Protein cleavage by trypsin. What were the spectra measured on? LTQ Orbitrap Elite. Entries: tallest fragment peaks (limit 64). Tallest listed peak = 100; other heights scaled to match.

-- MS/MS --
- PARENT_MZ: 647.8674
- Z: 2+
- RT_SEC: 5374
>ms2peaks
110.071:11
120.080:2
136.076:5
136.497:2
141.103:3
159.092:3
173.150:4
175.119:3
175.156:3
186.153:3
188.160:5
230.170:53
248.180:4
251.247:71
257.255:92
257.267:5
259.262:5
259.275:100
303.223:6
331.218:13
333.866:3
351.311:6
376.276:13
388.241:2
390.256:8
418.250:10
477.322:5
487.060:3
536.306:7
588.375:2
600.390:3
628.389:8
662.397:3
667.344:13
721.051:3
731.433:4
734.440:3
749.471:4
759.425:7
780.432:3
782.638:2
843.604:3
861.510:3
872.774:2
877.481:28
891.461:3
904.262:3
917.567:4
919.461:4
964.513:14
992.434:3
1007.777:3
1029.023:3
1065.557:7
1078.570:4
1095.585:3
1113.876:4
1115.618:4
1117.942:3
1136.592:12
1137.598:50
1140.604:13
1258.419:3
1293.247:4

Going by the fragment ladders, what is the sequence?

Precursor at m/z 647.8674 and 2+, hence neutral mass 1293.720 Da.

Starting from water plus a proton (19.018), the y series reads from the C-terminus:
y1 376.276: +357.258 = K(+229.16)
y2 536.306: +160.030 = C(+57.02)
y3 667.344: +131.038 = M
y4 780.432: +113.088 = L/I
y5 877.481: +97.049 = P
y6 964.513: +87.032 = S
Intact peptide (MH+) less the final y ion: 330.21 = T with the terminal +229.16

b series, N-terminal end first, starting from the mass of a proton (1.007):
b1 331.218: +330.211 = T with the terminal +229.16
b2 418.250: +87.032 = S
b4 628.389: +210.139 = a gap (could be L/I + P, in either order)
b5 759.425: +131.036 = M
b6 919.461: +160.036 = C(+57.02)
Last b ion to MH+ minus water: 357.26 = K(+229.16)

The match is [TMT6plex]-TSPLMC[Carbamidomethyl]K[TMT6plex] (calculated mass 1293.719 Da). Note that the steps do not separate L from I.

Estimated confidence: 99%
Fragment ions: tag ion at 230.170; a1 at 303.223; b1 at 331.218; y1 at 376.276; a2 at 390.256; b2 at 418.250; y2 at 536.306; a4 at 600.390; b4 at 628.389; y3 at 667.344; a5 at 731.433; b5 at 759.425; y4 at 780.432; y5 at 877.481; a6 at 891.461; b6 at 919.461; y6 at 964.513